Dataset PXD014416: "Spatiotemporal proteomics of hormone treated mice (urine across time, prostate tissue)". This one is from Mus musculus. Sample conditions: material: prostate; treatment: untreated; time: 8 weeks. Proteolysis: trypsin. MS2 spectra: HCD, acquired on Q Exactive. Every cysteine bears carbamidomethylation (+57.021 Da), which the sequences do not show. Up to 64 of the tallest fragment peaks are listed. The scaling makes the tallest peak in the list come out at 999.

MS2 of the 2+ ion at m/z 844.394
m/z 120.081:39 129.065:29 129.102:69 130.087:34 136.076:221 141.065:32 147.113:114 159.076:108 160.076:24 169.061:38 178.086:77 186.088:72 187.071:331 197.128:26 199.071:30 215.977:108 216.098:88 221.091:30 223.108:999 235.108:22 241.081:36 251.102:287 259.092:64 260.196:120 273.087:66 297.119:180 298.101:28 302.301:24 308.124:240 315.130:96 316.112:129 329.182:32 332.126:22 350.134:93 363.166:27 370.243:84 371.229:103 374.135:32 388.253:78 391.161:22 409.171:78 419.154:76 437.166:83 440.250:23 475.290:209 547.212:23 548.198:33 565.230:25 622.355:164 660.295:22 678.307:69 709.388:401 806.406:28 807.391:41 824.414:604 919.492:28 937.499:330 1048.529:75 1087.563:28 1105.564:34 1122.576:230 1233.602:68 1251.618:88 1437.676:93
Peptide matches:
- SYGEEGQLN(deam)SFSQLK (confidence 99%)
Mods: deamidation on N9; Monoisotopic mass: 1686.7737 Da; Bond coverage: 12 of 14
Annotation:
- 223.108: a2
- 824.414: y7
- 709.388: y6
- 187.071: int GE
- 937.499: y8
- 251.102: b2
- 308.124: b3
- 1122.576: y10
- 136.076: Imm-Y
- 475.290: y4
- 297.119: int EGQ-H2O
- 622.355: y5
- 316.112: int GEE
- 260.196: y2
- 147.113: y1
- 159.076: int GE-CO
- 371.229: y3-NH3
- 315.130: int EGQ
- 350.134: int YGE
- 1437.676: y13
- 216.098: int SQ
- 1251.618: y11
- 370.243: y3-H2O
- 437.166: b4
- 409.171: a4
- 388.253: y3
- 419.154: b4-H2O
- 1048.529: y9-NH3
- 186.088: int GQ
- 129.102: y1-H2O
- 1233.602: y11-H2O
- 259.092: int EE
- 807.391: y7-NH3
- 120.081: Imm-F
- 169.061: int GE-H2O
- 241.081: int EE-H2O
- 130.087: y1-NH3
- 548.198: b5-H2O
- 329.182: int SQL
- 221.091: int YG
- 806.406: y7-H2O
- 298.101: int GEE-H2O
- 919.492: y8-H2O
- 363.166: int FSQ
- 332.126: int YGE-H2O
- 235.108: int SF